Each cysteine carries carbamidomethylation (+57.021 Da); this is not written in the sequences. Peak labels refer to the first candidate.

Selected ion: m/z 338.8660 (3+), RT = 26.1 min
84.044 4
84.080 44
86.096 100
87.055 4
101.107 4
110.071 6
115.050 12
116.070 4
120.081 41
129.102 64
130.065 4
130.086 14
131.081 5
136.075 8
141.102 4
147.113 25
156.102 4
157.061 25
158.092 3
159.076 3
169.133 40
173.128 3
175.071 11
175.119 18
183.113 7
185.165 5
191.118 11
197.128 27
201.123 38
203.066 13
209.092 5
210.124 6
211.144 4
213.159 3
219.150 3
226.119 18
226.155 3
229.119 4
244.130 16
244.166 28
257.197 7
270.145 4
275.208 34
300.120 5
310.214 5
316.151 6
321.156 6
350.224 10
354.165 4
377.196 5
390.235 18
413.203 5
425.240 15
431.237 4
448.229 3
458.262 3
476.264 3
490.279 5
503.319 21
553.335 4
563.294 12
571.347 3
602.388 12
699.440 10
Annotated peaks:
K-NH3 immonium: 84.08
L/I immonium: 86.10
K immonium: 101.11
y1-H2O: 129.10
y1-NH3: 130.09
y1: 147.11
a2: 175.07
b2: 203.07
y2-H2O: 257.20
y2: 275.21
LPV internal: 310.21
b3: 316.15
y6(2+): 350.22
y3: 390.24
b4: 413.20
DLPV internal: 425.24
y4: 503.32
PVIDK internal: 553.34
y5: 602.39
y6: 699.44
Candidate peptides: {"SDLPVIDKK": "firm, 99%"}
Calculated monoisotopic mass: 1013.5757 Da | Mass error: +0.5 ppm | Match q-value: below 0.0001 | Protein's organism: Toxoplasma gondii | Measured neutral mass: 1013.576 Da | Residues the ladder does not order: S1-D2

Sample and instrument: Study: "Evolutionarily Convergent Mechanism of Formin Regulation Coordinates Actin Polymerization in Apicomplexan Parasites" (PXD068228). The sample is from Toxoplasma gondii ME49. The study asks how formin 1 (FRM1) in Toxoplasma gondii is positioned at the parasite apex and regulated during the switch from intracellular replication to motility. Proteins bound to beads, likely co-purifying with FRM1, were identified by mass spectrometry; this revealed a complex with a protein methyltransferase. Conditions of this sample: strain: ME49; extract: in-gel tryptic digest. Digestion protease: trypsin. Acquisition was done on Orbitrap Eclipse.